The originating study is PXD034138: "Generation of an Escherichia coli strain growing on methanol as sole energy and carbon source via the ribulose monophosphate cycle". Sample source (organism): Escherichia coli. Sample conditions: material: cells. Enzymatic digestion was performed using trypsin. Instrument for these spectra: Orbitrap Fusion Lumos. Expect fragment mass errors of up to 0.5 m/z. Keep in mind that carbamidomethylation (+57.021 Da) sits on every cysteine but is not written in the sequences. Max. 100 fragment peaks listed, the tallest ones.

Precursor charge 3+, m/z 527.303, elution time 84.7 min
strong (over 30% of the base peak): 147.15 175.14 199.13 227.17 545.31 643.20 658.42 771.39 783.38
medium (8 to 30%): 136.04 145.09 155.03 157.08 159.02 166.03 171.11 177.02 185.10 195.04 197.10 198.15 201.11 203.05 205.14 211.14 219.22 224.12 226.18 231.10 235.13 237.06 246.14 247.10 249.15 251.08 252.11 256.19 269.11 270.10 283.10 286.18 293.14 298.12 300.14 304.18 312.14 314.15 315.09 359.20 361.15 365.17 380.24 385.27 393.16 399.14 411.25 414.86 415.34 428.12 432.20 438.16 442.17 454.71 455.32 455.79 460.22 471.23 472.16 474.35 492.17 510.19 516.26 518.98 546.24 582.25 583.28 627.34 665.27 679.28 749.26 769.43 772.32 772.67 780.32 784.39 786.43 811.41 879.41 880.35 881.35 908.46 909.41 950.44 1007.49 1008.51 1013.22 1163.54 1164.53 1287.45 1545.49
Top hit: IGFVGVVHPELERK
Confidence: 0.99
Chemical formula: C73H118N20O19
Monoisotopic mass: 1578.8882 Da
Share of listed intensity explained: 23%
Bonds covered: 9 of 13
Protein: Phenylalanine--tRNA ligase beta subunit (pheT, Q8XE32)
Measured neutral mass: 1578.887 Da
Stretches of unproven order: I1-G2, F3-V4, P9-E10, E12-R13
Fragment matches:
771.39,y6
147.15,y1
545.31,y4
908.46,y7
300.14,b3-H2O
772.32,y6 13C
171.11,b2
286.18,y2-NH3
474.35,b5
432.20,y3
1007.49,y8
399.14,b4-H2O
1163.54,y10
454.71,y7++
1164.53,y10 13C
1008.51,y8 13C
546.24,y4 13C
582.25,y10++